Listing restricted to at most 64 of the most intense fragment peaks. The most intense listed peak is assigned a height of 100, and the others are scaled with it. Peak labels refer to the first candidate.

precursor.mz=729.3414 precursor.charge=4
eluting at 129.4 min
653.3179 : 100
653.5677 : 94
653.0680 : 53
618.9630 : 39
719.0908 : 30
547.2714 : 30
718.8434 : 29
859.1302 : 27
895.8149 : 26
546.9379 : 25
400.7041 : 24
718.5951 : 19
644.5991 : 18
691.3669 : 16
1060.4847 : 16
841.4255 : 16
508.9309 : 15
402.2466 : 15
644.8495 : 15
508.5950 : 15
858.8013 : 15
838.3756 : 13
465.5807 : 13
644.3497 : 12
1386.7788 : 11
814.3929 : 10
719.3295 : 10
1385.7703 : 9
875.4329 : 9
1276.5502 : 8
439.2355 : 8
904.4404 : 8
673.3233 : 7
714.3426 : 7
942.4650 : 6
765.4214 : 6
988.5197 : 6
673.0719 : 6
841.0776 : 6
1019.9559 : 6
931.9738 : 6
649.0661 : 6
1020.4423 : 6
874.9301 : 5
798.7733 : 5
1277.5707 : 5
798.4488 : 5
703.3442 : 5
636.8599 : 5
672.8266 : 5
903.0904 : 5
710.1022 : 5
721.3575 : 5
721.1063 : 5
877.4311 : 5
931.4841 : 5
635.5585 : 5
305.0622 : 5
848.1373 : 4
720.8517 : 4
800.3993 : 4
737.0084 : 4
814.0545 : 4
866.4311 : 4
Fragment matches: 402.2466 [y4], 721.3575 [y7], 439.2355 [y8^2+], 465.5807 [y12^3+], 508.5950 [y13^3+], 546.9379 [y14^3+], 618.9630 [y16^3+], 814.3929 [y21^3+], 653.0680 [y23^4+], 1060.4847 [b9], 1276.5502 [b11], 838.3756 [b21^3+], 508.9309 [y13^3+ isotope], 547.2714 [y14^3+ isotope], 653.3179 [y23^4+ isotope], 653.5677 [y23^4+ 2nd isotope]
Possible identities:
#1 [Carbamyl]-FDAPFRPADTDDEVRFDRFGDGIGR - very low

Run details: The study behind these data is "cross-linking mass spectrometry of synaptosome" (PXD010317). The material is from Mus musculus. The sample: run type: fraction series; strain: C57BL/6; material: hippocampus; extract: synaptosome fraction; treatment: DSSO cross-linking; fraction: SCX fraction 17. The protease here was trypsin. The instrument was LTQ Orbitrap Elite, and the fragmentation method was CID.